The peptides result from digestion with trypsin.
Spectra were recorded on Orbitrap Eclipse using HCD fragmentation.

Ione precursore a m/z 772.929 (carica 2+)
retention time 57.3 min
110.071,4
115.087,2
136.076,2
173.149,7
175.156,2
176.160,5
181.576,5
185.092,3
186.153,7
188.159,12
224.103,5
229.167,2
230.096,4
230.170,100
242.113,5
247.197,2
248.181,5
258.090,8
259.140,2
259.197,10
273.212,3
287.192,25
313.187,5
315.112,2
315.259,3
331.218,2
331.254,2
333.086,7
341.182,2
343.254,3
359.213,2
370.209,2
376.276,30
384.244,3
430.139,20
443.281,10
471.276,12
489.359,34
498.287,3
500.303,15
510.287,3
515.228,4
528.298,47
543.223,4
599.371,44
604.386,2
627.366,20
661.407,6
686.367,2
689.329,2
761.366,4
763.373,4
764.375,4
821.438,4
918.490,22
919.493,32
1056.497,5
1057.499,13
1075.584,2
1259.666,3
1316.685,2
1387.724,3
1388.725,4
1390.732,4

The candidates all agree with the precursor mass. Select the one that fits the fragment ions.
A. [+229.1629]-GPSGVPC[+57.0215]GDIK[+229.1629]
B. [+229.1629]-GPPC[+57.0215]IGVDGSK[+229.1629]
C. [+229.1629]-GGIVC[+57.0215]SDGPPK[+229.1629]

[+229.1629]-GPSGVPC[+57.0215]GDIK[+229.1629], option A.

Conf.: 99%
Interpreted peaks: [(376.276, "y1"), (489.359, "y2"), (604.386, "y3"), (661.407, "y4"), (821.438, "y5"), (918.490, "y6"), (287.192, "b1"), (384.244, "b2"), (471.276, "b3"), (528.298, "b4"), (627.366, "b5"), (1056.497, "b9"), (510.287, "b4-H2O"), (259.197, "a1"), (443.281, "a3"), (500.303, "a4"), (599.371, "a5"), (224.103, "internal PSG-H2O"), (242.113, "internal PSG"), (315.112, "internal PC[+57.0215]G"), (333.086, "internal C[+57.0215]GD"), (341.182, "internal PSGV"), (430.139, "internal PC[+57.0215]GD"), (543.223, "internal PC[+57.0215]GDI"), (230.170, "tag ion")]